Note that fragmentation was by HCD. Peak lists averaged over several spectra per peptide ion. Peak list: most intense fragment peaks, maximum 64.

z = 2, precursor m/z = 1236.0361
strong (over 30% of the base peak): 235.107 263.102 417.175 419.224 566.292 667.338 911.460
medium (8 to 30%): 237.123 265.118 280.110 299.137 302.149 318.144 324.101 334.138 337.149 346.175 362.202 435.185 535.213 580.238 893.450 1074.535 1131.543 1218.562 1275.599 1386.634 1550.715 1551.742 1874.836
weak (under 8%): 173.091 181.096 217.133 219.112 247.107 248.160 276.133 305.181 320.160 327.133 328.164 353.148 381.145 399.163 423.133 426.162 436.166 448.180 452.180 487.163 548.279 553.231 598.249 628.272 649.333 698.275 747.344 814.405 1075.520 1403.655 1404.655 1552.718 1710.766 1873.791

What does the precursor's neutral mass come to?
First m/z − 1.00728, then × 2: 2470.058 Da.

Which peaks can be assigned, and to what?
y9 (911.460) | y5 (419.224) | b2 (263.102) | b4-H2O (417.175) | a2 (235.107) | y6 (566.292) | y7 (667.338) | y13 (1275.599) | b3 (334.138) | b5-H2O (580.238) | y4 (362.202) | y9-H2O (893.450) | internal-YC[Carbamidomethyl] (324.101) | y14-NH3 (1386.634) | b4 (435.185) | y11 (1131.543) | internal-FAT-H2O (302.149) | internal-TY (265.118) | internal-TY-CO (237.123) | y15 iso1 (1551.742) | internal-YY-CO (299.137) | internal-GYP (318.144) | y15 (1550.715) | internal-PFT (346.175) | y16 (1710.766) | b5 (598.249) | internal-PFT-H2O (328.164) | internal-C[Carbamidomethyl]FQ (436.166) | y3 (305.181) | y2 (248.160) | y8 (814.405) | internal-YYC[Carbamidomethyl] (487.163) | internal-YY (327.133) | y7-H2O (649.333) | internal-AT (173.091) | y6-H2O (548.279) | internal-TY-H2O (247.107) | internal-FA (219.112) | y14 (1403.655) | internal-FQ (276.133) | internal-FAT (320.160)

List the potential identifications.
{"DFATYYC[Carbamidomethyl]FQGSGYPFTFGGGTK": "confident, 99%"}

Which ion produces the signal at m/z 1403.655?
The m/z 1403.655 peak is y14, meaning the last 14 residues (QGSGYPFTFGGGTK), charge 1+.

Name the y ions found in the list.
y2, y3, y4, y5, y6, y7, y8, y9, y11, y13, y14, y15 and y16.

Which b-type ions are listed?
b2, b3, b4 and b5.